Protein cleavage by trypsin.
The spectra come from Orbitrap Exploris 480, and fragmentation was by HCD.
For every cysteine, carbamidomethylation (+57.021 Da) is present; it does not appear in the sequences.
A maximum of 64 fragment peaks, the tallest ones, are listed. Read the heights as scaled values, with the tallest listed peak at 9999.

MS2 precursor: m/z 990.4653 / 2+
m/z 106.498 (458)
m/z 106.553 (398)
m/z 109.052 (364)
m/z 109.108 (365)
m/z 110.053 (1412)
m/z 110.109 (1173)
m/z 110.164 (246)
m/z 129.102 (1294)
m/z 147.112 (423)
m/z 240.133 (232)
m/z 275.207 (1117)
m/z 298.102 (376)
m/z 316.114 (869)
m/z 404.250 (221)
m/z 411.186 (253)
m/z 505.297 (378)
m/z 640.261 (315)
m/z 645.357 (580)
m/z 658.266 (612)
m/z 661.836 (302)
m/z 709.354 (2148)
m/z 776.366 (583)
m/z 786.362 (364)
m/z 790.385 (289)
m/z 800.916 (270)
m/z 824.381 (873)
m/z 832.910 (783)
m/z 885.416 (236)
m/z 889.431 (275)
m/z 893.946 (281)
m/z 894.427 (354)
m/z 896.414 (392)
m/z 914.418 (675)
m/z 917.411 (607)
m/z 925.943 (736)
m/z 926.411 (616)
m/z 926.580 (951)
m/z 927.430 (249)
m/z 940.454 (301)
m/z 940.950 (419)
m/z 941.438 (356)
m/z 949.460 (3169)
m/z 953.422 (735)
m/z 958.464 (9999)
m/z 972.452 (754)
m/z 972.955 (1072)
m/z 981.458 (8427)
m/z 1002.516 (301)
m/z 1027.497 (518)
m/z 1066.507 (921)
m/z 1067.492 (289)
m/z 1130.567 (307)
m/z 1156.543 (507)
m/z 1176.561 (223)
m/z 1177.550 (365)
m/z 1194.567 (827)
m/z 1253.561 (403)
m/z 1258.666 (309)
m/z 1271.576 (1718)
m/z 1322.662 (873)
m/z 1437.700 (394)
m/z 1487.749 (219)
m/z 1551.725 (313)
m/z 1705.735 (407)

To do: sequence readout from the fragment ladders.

The 2+ precursor ion, m/z 990.4653, has neutral mass 1978.916 Da.

The y ladder begins at 19.018 (water plus a proton) and is read from the C-terminus:
y1 147.112: +128.094 = K
y2 275.207: +128.095 = K
y3 404.250: +129.043 = E
y4 505.297: +101.047 = T
y6 709.354: +204.057 = a gap, perhaps G + M(+15.99)
y7 824.381: +115.027 = D
y8 953.422: +129.041 = E
y9 1066.507: +113.085 = L/I
y10 1194.567: +128.060 = Q
y11 1322.662: +128.095 = K
y12 1437.700: +115.038 = D
y13 1551.725: +114.025 = N
Remaining mass between the last y ion and MH+: 428.20 = an unread stretch

b ions: N-terminus first, starting mass one proton (1.007):
b 316.114: +315.107 = a gap, perhaps E + W
b 658.266: +342.152 = an unread stretch
b 786.362: +128.096 = K
b 914.418: +128.056 = Q
b 1027.497: +113.079 = L/I
b 1156.543: +129.046 = E
b 1271.576: +115.033 = D
b 1705.735: +434.159 = an unread stretch
Going from the last b ion to the whole peptide (MH+ minus water): 256.18 = perhaps K + K

b 316.114 plus y 1551.725 differs from the neutral mass plus two protons by 113.09 = L/I

These steps get as far as [315.107]LNDKQLED[204.057]TEKK, leaving the gaps open. Mass does not tell L from I, so L stands for either.

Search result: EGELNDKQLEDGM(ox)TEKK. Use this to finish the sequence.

315.107 = EGE (calculated 315.107)
204.057 = GM(ox) (calculated 204.057)
Whole peptide: calculated 1978.915 Da, measured 1978.916.

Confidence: 99%
Interpreted peaks:
129.102	y1-H2O
147.112	y1
275.207	y2
298.102	b3-H2O
316.114	b3
404.250	y3
411.186	b4-H2O
505.297	y4
640.261	b6-H2O
645.357	y6-CH4SO
658.266	b6
661.836	y11^2+
709.354	y6
776.366	y13^2+
786.362	b7
800.916	y14-CH4SO^2+
824.381	y7
832.910	y14^2+
889.431	y8-CH4SO
893.946	y16-CH4SO^2+
896.414	b8-H2O
914.418	b8
917.411	b16^2+
925.943	y16^2+
953.422	y8
958.464	precursor-CH4SO^2+
981.458	precursor-H2O^2+
1002.516	y9-CH4SO
1027.497	b9
1066.507	y9
1130.567	y10-CH4SO
1156.543	b10
1176.561	y10-H2O
1177.550	y10-NH3
1194.567	y10
1253.561	b11-H2O
1258.666	y11-CH4SO
1271.576	b11
1322.662	y11
1437.700	y12
1551.725	y13
1705.735	b15